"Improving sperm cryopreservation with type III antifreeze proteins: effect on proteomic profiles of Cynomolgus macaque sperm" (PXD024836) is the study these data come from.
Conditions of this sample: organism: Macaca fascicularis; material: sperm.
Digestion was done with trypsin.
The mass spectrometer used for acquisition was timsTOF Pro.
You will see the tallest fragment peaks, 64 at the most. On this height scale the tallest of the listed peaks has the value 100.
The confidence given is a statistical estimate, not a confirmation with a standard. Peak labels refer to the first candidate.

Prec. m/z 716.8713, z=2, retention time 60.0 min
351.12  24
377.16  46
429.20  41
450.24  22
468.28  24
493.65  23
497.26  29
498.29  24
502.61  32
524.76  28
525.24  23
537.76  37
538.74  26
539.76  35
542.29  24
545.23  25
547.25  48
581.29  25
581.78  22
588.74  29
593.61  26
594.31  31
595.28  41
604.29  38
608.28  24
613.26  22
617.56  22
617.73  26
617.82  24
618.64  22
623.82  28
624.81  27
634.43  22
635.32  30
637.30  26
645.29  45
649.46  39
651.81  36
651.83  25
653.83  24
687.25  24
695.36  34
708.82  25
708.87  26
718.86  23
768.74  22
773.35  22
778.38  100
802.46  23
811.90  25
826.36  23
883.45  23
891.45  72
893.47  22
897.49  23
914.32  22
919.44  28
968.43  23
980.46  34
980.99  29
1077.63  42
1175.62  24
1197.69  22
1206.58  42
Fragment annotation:
y7	778.38
y8 +I	891.45
b5	429.20
b6 +L	542.29
y12-CH4SO	1197.69
Peptide call: GNVASLIM[Oxidation]TGLQGR [weak]